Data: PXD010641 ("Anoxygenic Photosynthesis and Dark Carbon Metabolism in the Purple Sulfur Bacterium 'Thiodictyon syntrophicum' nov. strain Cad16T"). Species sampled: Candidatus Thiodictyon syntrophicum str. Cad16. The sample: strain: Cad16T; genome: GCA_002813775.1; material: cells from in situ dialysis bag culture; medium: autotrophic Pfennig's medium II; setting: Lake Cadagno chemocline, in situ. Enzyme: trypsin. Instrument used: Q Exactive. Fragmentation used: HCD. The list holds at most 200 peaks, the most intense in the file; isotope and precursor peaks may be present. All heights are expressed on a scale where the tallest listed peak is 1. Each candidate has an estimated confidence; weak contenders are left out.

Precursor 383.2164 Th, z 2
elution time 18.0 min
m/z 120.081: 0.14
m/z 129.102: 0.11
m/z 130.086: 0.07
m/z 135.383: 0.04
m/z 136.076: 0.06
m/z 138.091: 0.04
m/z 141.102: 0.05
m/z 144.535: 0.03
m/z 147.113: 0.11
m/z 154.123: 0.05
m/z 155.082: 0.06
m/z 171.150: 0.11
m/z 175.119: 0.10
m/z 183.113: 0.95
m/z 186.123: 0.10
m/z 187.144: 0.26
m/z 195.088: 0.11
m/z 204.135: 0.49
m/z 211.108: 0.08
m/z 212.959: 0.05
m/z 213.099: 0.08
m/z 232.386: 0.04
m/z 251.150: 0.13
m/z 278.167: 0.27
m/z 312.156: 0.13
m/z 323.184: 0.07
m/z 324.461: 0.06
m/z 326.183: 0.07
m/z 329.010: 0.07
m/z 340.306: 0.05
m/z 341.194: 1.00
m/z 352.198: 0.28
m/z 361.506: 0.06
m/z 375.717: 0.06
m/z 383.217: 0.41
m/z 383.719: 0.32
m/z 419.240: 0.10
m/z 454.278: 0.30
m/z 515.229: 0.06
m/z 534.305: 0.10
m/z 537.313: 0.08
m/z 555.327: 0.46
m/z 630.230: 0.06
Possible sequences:
* (pyro)-QVTLHGK [near certain, 99%]
PTMs: cyclisation to pyroglutamate on the N-terminus; Calculated mass: 764.4181 Da; Precursor error: +0.2 ppm; Cleavages seen: 5 of 6; Protein: DNA-binding protein (THSYN_11305, A0A2K8U7E3); Location: 45-51; Protein's organism: Candidatus Thiodictyon
Fragment assignments: 129.102 [y1-H2O]; 130.086 [y1-NH3]; 147.113 [y1]; 183.113 [a2]; 186.123 [y2-H2O]; 195.088 [int. HG]; 204.135 [y2]; 211.108 [b2]; 251.150 [int. LH]; 278.167 [y5++]; 312.156 [b3]; 323.184 [y3-H2O]; 341.194 [y3]; 352.198 [int. TLH]; 383.217 [parent++]; 383.719 [parent++ M+1]; 454.278 [y4]; 537.313 [y5-H2O]; 555.327 [y5]